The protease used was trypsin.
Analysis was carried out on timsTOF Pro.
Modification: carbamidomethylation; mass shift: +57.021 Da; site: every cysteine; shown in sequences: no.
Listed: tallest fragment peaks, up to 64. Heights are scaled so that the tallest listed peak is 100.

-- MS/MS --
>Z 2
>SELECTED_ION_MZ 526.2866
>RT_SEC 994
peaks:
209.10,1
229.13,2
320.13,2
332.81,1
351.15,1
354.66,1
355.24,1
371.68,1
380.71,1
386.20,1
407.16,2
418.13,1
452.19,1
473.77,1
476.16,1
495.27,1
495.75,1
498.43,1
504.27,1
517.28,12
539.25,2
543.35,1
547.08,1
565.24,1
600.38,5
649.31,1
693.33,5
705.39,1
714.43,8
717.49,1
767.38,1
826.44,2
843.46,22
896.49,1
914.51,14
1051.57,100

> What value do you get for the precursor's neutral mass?
First m/z − 1.00728, then × 2: 1050.559 Da.

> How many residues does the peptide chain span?
Length: 10 residues.

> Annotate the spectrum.
543.35: y5; 600.38: y6 +G; 714.43: y7 +N; 843.46: y8 +E; 914.51: y9 +A; 209.10: b2 +HA; 452.19: b4 +EN; 693.33: b7 +GLA; 229.13: y2-NH3; 826.44: y8-NH3; 896.49: y9-H2O; 320.13: b3-H2O; 517.28: precursor-H2O^2; 1051.57: precursor; 355.24: int(GLAI)

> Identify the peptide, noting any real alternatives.
1. HAENGLAIAR (confidence 99%)

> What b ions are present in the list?
b2, b4 and b7.

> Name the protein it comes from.
Cystathionine beta-lyase (CCNA_01491, A0A0H3C825), residues 257 to 266.